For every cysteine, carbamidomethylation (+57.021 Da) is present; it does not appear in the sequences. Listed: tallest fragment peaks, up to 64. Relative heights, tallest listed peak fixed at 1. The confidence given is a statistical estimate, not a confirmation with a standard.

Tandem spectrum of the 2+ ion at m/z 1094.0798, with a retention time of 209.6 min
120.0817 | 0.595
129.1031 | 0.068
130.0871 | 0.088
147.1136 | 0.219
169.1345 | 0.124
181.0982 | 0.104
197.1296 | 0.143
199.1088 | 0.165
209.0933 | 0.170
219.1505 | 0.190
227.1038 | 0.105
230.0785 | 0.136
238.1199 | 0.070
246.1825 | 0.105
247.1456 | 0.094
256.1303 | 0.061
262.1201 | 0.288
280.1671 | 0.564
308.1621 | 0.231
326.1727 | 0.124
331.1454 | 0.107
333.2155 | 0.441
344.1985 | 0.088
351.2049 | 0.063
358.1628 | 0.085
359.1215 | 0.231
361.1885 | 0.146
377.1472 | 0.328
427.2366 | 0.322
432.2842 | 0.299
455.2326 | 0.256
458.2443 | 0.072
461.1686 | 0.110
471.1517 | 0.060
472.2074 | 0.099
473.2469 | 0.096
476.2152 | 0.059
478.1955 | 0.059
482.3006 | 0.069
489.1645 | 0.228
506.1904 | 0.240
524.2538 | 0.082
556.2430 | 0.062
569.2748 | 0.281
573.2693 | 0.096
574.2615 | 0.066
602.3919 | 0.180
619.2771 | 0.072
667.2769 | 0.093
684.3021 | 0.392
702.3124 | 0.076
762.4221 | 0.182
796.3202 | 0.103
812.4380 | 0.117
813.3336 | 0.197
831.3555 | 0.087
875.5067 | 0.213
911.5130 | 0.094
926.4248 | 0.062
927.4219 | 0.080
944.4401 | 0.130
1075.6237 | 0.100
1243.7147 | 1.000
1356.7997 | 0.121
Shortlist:
- EPVFNDELPASILCGIVSVK, 0.99
PTMs: only the fixed ones | Theoretical neutral mass: 2186.1293 Da | Mass error: +7.2 ppm | Matched intensity: 78% | Protein: Flavin-containing monooxygenase 3 (FMO3, P31513) | Protein's organism: Homo sapiens | Precursor neutral mass: 2186.145 Da
Ion assignments: y12 = 1243.7147 | immonium F = 120.0817 | y3 = 333.2155 | b6-18 = 684.3021 | int(FND) = 377.1472 | y4 = 432.2842 | int(FN) = 262.1201 | b5-18 = 569.2748 | b4-18 = 455.2326 | int(FNDE) = 506.1904 | int(NDE) = 359.1215 | b3-18 = 308.1621 | y1 = 147.1136 | y8 = 875.5067 | int(VF-28) = 219.1505 | y7 = 762.4221 | y6 = 602.3919 | b2-18 = 209.0933 | a2 = 199.1088 | int(VFN) = 361.1885 | int(PV) = 197.1296 | int(ND) = 230.0785 | b8 = 944.4401 | int(PV-28) = 169.1345 | b3 = 326.1727 | y13 = 1356.7997 | int(LCG) = 331.1454 | y2 = 246.1825 | b2 = 227.1038 | y10 = 1075.6237 | int(NDEL) = 472.2074 | b4 = 473.2469 | int(PVFND) = 573.2693 | int(VF) = 247.1456 | y1-17 = 130.0871 | int(PVF) = 344.1985 | b7 = 831.3555 | int(DEL) = 358.1628 | b8-17 = 927.4219 | b6 = 702.3124 | int(PVFN) = 458.2443 | int(PAS-18) = 238.1199 | int(PASIL) = 482.3006 | y1-18 = 129.1031 | b8-18 = 926.4248 | int(PAS) = 256.1303 | int(VFND) = 476.2152

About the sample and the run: The sample derives from Homo sapiens. Recorded for this sample: method: Q Exactive, LC-MS/MS. The sample was digested using trypsin. Spectra were acquired by HCD fragmentation.